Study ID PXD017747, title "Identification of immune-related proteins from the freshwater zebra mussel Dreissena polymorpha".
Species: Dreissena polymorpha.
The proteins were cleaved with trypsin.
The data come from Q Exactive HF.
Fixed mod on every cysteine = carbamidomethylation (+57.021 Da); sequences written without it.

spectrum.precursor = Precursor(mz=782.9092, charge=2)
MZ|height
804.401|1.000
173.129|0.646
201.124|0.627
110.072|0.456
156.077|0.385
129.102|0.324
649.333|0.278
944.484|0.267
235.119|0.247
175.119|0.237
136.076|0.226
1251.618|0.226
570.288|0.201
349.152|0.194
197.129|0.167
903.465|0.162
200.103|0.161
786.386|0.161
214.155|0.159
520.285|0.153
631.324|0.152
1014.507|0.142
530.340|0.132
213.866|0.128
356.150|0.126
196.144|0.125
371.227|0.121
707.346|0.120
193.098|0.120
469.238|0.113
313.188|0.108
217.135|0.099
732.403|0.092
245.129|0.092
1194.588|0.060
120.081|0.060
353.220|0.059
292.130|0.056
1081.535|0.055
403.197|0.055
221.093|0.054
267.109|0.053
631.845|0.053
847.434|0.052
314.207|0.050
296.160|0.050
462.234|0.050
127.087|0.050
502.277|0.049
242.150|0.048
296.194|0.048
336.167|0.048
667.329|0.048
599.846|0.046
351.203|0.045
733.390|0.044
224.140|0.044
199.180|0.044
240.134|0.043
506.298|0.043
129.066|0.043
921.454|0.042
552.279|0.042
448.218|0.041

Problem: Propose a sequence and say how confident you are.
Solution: SLIGYQVPHTLAEH
Probability correct: 99%
Competing matches: none

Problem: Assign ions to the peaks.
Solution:
804.401: y7
173.129: a2
201.124: b2
110.072: imm H
156.077: y1
649.333: internal PHTLAE
235.119: internal PH
136.076: imm Y
1251.618: y11
570.288: y5
349.152: internal GYQ
197.129: internal VP
903.465: y8
786.386: y7-H2O
520.285: internal PHTLA
1014.507: y9-NH3
356.150: y3
371.227: b4
707.346: y6
193.098: internal GY-CO
469.238: y4
1194.588: y10
353.220: b4-H2O
292.130: internal YQ
221.093: internal GY
267.109: y2-H2O
631.845: b12-H2O 2+
314.207: b3
462.234: internal IGYQ
296.194: b3-H2O
336.167: internal PHT
552.279: y5-H2O
448.218: internal GYQV